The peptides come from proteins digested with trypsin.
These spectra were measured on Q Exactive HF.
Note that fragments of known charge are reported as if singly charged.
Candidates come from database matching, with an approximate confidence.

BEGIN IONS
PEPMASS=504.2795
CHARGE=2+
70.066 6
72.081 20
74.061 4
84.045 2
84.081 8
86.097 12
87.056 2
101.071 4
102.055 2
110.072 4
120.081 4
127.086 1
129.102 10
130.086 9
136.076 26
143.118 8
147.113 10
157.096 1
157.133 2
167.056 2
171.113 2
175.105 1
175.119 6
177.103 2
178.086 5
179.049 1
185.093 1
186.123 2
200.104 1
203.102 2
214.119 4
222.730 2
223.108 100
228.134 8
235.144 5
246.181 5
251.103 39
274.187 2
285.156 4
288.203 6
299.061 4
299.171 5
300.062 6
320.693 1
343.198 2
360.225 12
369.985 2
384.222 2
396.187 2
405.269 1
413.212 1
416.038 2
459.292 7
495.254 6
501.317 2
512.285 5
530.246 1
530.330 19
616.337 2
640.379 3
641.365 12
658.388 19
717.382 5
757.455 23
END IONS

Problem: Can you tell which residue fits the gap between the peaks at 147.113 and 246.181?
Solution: Gap of 99.068 observed, consistent with residue mass 99.068 for valine (V).

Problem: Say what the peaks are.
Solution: 147.113 (y1 +K) | 246.181 (y2 +V) | 360.225 (y3 +N) | 459.292 (y4 +V) | 530.330 (y5 +A) | 658.388 (y6 +Q) | 757.455 (y7 +V) | 251.103 (b2 +SY) | 129.102 (y1-H2O) | 130.086 (y1-NH3) | 343.198 (y3-NH3) | 641.365 (y6-NH3) | 223.108 (a2) | 143.118 (int AV-CO) | 171.113 (int AV) | 186.123 (int VN-CO) | 200.104 (int QA) | 214.119 (int VN) | 228.134 (int VQ) | 285.156 (int AVN) | 299.171 (int VQA) | 384.222 (int AVNV) | 413.212 (int QAVN) | 72.081 (immonium V) | 84.045 (immonium Q-NH3) | 84.081 (immonium K-NH3) | 87.056 (immonium N) | 101.071 (immonium Q) | 136.076 (immonium Y)

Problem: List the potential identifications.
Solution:
- SYVQAVNVK	99%

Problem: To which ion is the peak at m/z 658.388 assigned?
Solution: It is y6 at m/z 658.388: the last 6 residues (QAVNVK), charge 1+.